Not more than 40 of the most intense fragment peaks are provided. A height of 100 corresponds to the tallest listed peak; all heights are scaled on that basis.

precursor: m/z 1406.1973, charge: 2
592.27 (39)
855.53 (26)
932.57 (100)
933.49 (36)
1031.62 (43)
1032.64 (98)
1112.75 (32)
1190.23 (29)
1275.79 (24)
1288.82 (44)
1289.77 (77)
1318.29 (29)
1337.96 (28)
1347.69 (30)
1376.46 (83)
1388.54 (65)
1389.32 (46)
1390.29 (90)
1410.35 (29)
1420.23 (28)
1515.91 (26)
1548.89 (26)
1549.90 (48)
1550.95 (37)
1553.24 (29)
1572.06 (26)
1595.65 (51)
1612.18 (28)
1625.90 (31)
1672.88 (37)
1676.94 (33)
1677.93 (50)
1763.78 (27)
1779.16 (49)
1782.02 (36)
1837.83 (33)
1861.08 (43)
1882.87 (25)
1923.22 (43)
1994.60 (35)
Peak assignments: 592.27 y5 | 932.57 y8 | 933.49 y8 isotope | 1031.62 y9 | 1288.82 y12 | 1548.89 y14 | 1676.94 y16 | 1763.78 b18-NH3
Best candidate: NDVFILTSSGTGAMESAVVNLLSWGDK, low, 60%; else something else, low, 40%
Observed mass: 2810.380 Da

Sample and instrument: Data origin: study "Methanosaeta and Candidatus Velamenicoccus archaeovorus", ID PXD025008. The sample: run type: fraction series; organism: Methanosaeta and Candidatus Velamenicoccus archaeovorus (enrichment culture); material: cells; medium: methanogenic medium with limonene as carbon source; extract: 10 000 S pellet (10kS cells); fraction: gel slice 02. The proteins underwent trypsin digestion. Measured on LTQ Orbitrap Velos (CID). Fragment m/z values are accurate only to about 0.5.